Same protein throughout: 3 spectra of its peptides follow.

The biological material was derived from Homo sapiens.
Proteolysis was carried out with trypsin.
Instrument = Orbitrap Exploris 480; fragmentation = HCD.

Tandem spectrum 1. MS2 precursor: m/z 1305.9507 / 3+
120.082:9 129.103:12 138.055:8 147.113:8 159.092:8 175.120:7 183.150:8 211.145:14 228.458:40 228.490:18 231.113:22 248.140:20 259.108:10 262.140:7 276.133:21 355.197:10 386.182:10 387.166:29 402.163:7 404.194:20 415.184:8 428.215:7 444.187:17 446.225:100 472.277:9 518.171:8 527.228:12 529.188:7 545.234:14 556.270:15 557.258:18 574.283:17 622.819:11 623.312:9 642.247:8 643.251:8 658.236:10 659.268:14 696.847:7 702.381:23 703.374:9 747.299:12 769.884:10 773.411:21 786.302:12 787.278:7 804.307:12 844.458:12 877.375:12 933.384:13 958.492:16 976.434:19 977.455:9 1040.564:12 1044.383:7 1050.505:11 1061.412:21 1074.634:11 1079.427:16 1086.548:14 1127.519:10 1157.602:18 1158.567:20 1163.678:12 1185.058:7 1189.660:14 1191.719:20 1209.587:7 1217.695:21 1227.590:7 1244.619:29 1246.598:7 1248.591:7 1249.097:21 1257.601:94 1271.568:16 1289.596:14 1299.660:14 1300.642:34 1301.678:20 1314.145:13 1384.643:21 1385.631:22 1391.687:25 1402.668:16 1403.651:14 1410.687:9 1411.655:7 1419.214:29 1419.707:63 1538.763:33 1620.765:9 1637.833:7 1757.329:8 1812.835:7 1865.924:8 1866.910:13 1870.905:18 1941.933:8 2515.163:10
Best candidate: QFQGTDSGEEPLLPTSESFGGNVFFSAQNAAKQPSDK
How sure: high
Competing matches: nothing close
Peak assignments:
| m/z | ion |
|---|---|
| 147.11 | y1 +K |
| 262.14 | y2 +D |
| 446.23 | y4 +PS |
| 574.28 | y5 +Q |
| 702.38 | y6 +K |
| 773.41 | y7 +A |
| 844.46 | y8 +A |
| 958.49 | y9 +N |
| 1086.55 | y10 +Q |
| 1157.60 | y11 +A |
| 1244.62 | y12 +S |
| 622.82 | y12^2+ |
| 1391.69 | y13 +F |
| 1538.76 | y14 +F |
| 769.88 | y14^2+ |
| 1637.83 | y15 +V |
| 1865.92 | y18 +GGN |
| 1050.51 | y20^2+ +SF |
| 1158.57 | y22^2+ +SE |
| 1257.60 | y24^2+ +PT |
| 1314.15 | y25^2+ +L |
| 1419.21 | y27^2+ +PL |
| 276.13 | b2 +QF |
| 404.19 | b3 +Q |
| 1079.43 | b10 |
| 1402.67 | b13 +PLL |
| 129.10 | y1-18 |
| 428.22 | y4-18 |
| 556.27 | y5-18 |
| 557.26 | y5-17 |
| 1227.59 | y12-17 |
| 1248.59 | y24-18^2+ |
| 1249.10 | y24-17^2+ |
| 1410.69 | y27-17^2+ |
| 259.11 | b2-17 |
| 386.18 | b3-18 |
| 387.17 | b3-17 |
| 444.19 | b4-17 |
| 545.23 | b5-17 |
| 659.27 | b6-18 |
| 747.30 | b7-17 |
| 804.31 | b8-17 |
| 1061.41 | b10-18 |
| 1271.57 | b12-18 |
| 1384.64 | b13-18 |
| 1385.63 | b13-17 |
| 248.14 | a2 |
| 183.15 | int. PL-28 |
| 211.15 | int. PL |
| 402.16 | int. QGTD |
| 415.18 | int. PTSE |
| 120.08 | imm(F) |
| 1419.71 | y27^2+ iso1 |

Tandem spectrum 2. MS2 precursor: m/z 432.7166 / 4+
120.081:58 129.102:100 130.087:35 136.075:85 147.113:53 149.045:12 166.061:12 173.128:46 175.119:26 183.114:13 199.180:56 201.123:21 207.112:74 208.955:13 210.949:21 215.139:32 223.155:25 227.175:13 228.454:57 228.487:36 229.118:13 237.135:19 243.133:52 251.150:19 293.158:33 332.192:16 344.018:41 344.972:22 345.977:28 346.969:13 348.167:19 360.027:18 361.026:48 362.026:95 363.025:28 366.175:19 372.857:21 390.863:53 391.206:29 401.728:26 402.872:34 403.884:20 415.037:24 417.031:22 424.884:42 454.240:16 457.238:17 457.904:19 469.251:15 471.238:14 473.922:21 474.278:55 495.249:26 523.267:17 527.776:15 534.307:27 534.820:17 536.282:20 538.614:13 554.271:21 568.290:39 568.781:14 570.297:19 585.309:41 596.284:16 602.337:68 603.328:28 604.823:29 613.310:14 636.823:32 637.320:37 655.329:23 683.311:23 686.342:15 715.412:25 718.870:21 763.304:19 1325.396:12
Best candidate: SFRYENESLQNGRK
How sure: high
Competing matches: nothing close
Peak assignments:
| m/z | ion |
|---|---|
| 147.11 | y1 +K |
| 474.28 | y4 +NGR |
| 602.34 | y5 +Q |
| 715.41 | y6 +L |
| 401.73 | y7^2+ +S |
| 523.27 | y9^2+ +NE |
| 391.21 | b3 +SFR |
| 554.27 | b4 +Y |
| 683.31 | b5 +E |
| 129.10 | y1-18 |
| 130.09 | y1-17 |
| 585.31 | y5-17 |
| 293.16 | y5-17^2+ |
| 457.24 | y8-18^2+ |
| 207.11 | a2 |
| 120.08 | imm(F) |
| 136.08 | imm(Y) |

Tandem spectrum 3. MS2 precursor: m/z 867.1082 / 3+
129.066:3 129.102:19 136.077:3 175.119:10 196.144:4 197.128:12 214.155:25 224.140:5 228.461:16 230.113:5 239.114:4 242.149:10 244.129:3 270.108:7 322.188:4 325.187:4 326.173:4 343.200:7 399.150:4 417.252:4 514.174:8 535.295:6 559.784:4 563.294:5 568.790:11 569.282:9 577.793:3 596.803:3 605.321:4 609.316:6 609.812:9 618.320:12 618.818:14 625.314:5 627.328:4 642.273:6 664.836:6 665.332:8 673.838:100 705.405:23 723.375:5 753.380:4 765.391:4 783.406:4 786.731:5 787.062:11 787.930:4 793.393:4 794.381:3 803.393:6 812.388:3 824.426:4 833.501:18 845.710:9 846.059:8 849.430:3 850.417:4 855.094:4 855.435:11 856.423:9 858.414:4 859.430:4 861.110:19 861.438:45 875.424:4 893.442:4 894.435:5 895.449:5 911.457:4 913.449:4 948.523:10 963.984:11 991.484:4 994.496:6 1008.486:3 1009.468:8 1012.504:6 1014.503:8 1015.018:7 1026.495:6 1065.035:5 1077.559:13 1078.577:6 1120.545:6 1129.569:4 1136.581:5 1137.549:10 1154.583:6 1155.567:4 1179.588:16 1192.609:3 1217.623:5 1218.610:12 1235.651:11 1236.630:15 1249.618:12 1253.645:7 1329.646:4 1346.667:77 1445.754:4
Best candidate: QLTQTTHTDKVPGDEDKGINVFR
How sure: high
Competing matches: nothing close
Peak assignments:
| m/z | ion |
|---|---|
| 175.12 | y1 +R |
| 322.19 | y2 +F |
| 535.30 | y4 +NV |
| 705.41 | y6 +GI |
| 833.50 | y7 +K |
| 417.25 | y7^2+ |
| 948.52 | y8 +D |
| 1077.56 | y9 +E |
| 1192.61 | y10 +D |
| 596.80 | y10^2+ |
| 1249.62 | y11 +G |
| 625.31 | y11^2+ |
| 1346.67 | y12 +P |
| 673.84 | y12^2+ |
| 1445.75 | y13 +V |
| 723.38 | y13^2+ |
| 895.45 | y16^2+ +TDK |
| 963.98 | y17^2+ +H |
| 1014.50 | y18^2+ +T |
| 1065.04 | y19^2+ +T |
| 1179.59 | y21^2+ +TQ |
| 786.73 | y21^3+ |
| 824.43 | y22^3+ +L |
| 242.15 | b2 +QL |
| 343.20 | b3 +T |
| 911.46 | b8 |
| 1026.50 | b9 +D |
| 1154.58 | b10 +K |
| 577.79 | b10^2+ |
| 1253.65 | b11 +V |
| 627.33 | b11^2+ |
| 1329.65 | y12-17 |
| 664.84 | y12-18^2+ |
| 665.33 | y12-17^2+ |
| 1120.55 | y20-17^2+ |
| 224.14 | b2-18 |
| 325.19 | b3-18 |
| 326.17 | b3-17 |
| 793.39 | b7-17 |
| 893.44 | b8-18 |
| 894.44 | b8-17 |
| 1008.49 | b9-18 |
| 1009.47 | b9-17 |
| 1136.58 | b10-18 |
| 1137.55 | b10-17 |
| 568.79 | b10-18^2+ |
| 569.28 | b10-17^2+ |
| 1235.65 | b11-18 |
| 1236.63 | b11-17 |
| 618.32 | b11-18^2+ |
| 618.82 | b11-17^2+ |
| 214.16 | a2 |
| 861.11 | precursor-18^3+ |
| 861.44 | precursor-17^3+ |
| 197.13 | int. VP |
| 230.11 | int. TQ |
| 239.11 | int. TH |
| 244.13 | int. DK |
| 270.11 | int. PGD |
| 399.15 | int. PGDE |
| 514.17 | int. PGDED |
| 642.27 | int. PGDEDK |
| 787.06 | y21^3+ iso1 |

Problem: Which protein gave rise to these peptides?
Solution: Proliferation marker protein Ki-67 (MKI67, P46013).